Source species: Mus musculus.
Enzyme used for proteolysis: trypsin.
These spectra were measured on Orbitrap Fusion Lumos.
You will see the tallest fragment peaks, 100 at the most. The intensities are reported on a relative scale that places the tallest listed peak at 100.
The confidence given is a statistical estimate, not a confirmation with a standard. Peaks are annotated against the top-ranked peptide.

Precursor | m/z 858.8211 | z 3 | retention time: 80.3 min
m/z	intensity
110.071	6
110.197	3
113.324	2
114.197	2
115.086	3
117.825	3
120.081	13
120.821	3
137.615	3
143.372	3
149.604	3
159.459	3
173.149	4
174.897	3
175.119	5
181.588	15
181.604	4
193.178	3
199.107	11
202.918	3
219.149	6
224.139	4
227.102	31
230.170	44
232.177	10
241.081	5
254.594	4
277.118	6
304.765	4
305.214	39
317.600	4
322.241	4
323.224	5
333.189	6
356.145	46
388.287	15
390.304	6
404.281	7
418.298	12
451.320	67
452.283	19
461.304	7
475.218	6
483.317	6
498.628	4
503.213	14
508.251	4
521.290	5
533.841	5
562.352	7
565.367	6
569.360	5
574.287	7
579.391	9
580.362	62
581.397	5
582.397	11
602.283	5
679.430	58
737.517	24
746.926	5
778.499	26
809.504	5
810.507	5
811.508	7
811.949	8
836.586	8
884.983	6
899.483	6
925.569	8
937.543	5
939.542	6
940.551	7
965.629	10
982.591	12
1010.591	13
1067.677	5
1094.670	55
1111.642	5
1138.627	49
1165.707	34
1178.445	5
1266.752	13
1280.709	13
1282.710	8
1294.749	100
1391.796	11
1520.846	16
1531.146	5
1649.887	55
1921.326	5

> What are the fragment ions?
451.32 (y1 +K(+304.21)), 580.36 (y2 +E), 679.43 (y3 +V), 778.50 (y4 +V), 925.57 (y5 +F), 1280.71 (y8 +PEE), 737.52 (b1 +(+304.21)-K(+304.21)), 836.59 (b2 +V), 965.63 (b3 +E), 483.32 (b3^2), 1094.67 (b4 +E), 1165.71 (b5 +A), 1294.75 (b6 +E), 1391.80 (b7 +P), 1520.85 (b8 +E), 1649.89 (b9 +E), 562.35 (y2-18), 1266.75 (a6), 199.11 (EP-28 internal), 227.10 (EP internal), 277.12 (EF internal), 356.15 (EPE internal), 503.21 (PEEF internal), 602.28 (PEEFV internal), 120.08 (immonium F), 305.21 (tag ion)

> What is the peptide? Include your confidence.
(+304.21)-K(+304.21)VEEAEPEEFVVEK(+304.21)
Reliability: very strong
Runners-up: none in contention